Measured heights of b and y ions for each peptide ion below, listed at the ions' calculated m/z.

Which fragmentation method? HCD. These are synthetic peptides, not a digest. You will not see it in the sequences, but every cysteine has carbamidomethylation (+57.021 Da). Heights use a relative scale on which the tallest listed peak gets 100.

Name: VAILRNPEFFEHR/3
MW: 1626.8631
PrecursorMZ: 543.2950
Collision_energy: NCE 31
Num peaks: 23
171.11 25 b2
175.12 11 y1
284.20 3 b3
294.65 3 y4²⁺
312.18 17 y2
334.22 2 b6²⁺
368.18 5 y5²⁺
441.22 7 y3
447.26 3 b8²⁺
481.23 4 y7²⁺
538.25 2 y8²⁺
588.29 16 y4
616.30 12 y9²⁺
667.42 10 b6
672.84 47 y10²⁺
729.39 98 y11²⁺
735.36 30 y5
764.90 100 y12²⁺
864.40 3 y6
893.52 8 b8
961.45 5 y7
1040.59 3 b9
1075.50 2 y8

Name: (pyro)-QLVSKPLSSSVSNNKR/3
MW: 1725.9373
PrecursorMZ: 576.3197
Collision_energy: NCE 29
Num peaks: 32
175.12 8 y1
225.12 2 b2
266.15 1 y4²⁺
303.21 2 y2
309.67 19 y5²⁺
324.19 11 b3
359.20 9 y6²⁺
375.23 1 b7²⁺
402.72 9 y7²⁺
411.22 7 b4
417.26 2 y3
418.75 2 b8²⁺
446.24 10 y8²⁺
489.75 10 y9²⁺
531.30 15 y4
539.32 4 b5
546.29 5 y10²⁺
594.82 100 y11²⁺
598.83 2 b12²⁺
618.33 72 y5
636.37 2 b6
658.87 13 y12²⁺
702.38 36 y13²⁺
717.40 15 y6
751.92 10 y14²⁺
804.43 10 y7
836.49 4 b8
891.46 6 y8
923.52 4 b9
978.50 10 y9
1010.55 10 b10
1188.63 2 y11

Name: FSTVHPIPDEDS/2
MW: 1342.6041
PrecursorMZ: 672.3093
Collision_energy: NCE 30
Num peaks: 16
106.05 31 y1
221.08 49 y2
235.11 16 b2
350.12 7 y3
391.71 3 b7²⁺
465.15 4 y4
562.20 80 y5
572.28 59 b5
669.34 12 b6
772.34 11 y7
782.42 100 b7
994.50 23 b9
1109.51 10 y10
1123.54 29 b10
1196.54 8 y11
1238.57 9 b11

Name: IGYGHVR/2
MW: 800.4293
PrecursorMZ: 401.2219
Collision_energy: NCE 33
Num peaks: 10
171.11 8 b2
175.12 39 y1
234.64 8 y4²⁺
274.19 7 y2
316.17 10 y5²⁺
344.68 14 y6²⁺
411.25 11 y3
468.27 43 y4
631.33 26 y5
688.35 100 y6